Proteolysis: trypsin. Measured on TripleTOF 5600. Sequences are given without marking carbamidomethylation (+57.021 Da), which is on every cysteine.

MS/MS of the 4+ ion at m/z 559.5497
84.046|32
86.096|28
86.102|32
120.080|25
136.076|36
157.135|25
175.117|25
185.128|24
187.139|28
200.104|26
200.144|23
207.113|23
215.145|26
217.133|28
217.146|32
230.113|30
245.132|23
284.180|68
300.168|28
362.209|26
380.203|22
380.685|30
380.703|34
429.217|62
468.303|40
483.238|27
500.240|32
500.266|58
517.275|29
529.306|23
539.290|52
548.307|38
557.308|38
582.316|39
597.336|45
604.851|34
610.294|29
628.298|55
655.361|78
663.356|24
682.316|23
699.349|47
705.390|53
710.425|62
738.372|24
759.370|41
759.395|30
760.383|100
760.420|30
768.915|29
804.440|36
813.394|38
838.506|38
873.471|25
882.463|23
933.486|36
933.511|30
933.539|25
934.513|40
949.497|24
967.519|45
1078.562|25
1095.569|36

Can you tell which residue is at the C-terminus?
Lysine, written K.

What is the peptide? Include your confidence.
1) TQQAAQANITLQEQIEAIHK, probability 99%

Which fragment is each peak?
655.361: y11++
429.217: b4
710.425: y6
628.298: b6
539.290: y9-H2O++
699.349: b7
597.336: y5
967.519: y8
813.394: b8
1095.569: y9
804.440: y14++
500.240: b5
760.420: y13-NH3++
230.113: b2
768.915: y13++
610.294: b6-H2O
86.096: imm(L/I)
1078.562: y9-NH3
949.497: y8-H2O
682.316: b7-NH3

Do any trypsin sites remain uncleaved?
No.

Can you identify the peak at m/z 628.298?
The peak at m/z 628.298 belongs to b6, i.e. the first 6 residues (TQQAAQ), charge 1+.

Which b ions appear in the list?
b2, b4, b5, b6, b7 and b8.

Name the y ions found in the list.
y5, y6, y8, y9, y11, y13 and y14.